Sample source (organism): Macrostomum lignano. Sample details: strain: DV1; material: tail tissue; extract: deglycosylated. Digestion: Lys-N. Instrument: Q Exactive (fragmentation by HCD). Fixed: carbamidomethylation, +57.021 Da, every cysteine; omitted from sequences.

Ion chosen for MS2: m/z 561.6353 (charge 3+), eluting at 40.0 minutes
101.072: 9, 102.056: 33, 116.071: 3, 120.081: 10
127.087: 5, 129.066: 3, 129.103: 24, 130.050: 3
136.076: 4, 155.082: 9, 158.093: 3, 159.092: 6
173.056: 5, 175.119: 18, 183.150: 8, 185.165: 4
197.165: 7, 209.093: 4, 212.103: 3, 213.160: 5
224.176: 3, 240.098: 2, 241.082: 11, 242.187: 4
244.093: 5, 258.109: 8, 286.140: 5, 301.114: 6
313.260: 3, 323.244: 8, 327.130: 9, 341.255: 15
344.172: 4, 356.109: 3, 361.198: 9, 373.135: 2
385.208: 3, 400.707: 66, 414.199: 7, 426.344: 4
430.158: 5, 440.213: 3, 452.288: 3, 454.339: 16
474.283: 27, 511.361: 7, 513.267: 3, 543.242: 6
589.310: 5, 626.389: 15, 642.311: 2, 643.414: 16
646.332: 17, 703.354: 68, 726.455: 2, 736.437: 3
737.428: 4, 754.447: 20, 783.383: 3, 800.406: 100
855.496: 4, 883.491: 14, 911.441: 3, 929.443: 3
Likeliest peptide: KLVLGDQEPGGDLWR
Probability correct: 99%
Modifications: none
Theoretical neutral mass: 1681.8788 Da
Intensity explained: 84%
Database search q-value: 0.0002
Neutral mass: 1681.884 Da
Order not fixed by the main ion series: K1-L2
Labelled peaks: y7 800.406 | y6 703.354 | y7++ 400.707 | Imm-E 102.056 | y3 474.283 | b7 754.447 | y1 175.119 | y5 646.332 | b4 454.339 | b3 341.255 | b6 626.389 | b8 883.491 | Imm-Q 101.072 | y2 361.198 | int(PGGD) 327.130 | int(PG) 155.082 | int(QE) 258.109 | b3-H2O 323.244 | int(LGDQ) 414.199 | b5 511.361 | int(GDQ) 301.114 | Imm-W 159.092 | int(GD) 173.056 | y4 589.310 | int(GDQE) 430.158 | int(LV) 213.160 | int(LGD) 286.140 | int(PG-CO) 127.087 | int(DQ) 244.093 | b2 242.187 | y2-NH3 344.172 | a8 855.496 | b7-NH3 737.428 | int(LV-CO) 185.165 | a4 426.344 | int(PGG) 212.103 | y7-NH3 783.383 | int(PGGDL) 440.213 | a3 313.260 | int(VLGD) 385.208 | y1-NH3 158.093 | b7-H2O 736.437 | y8-H2O 911.441 | b2-H2O 224.176 | y8 929.443 | a7 726.455 | int(DQE) 373.135 | int(QE-H2O) 240.098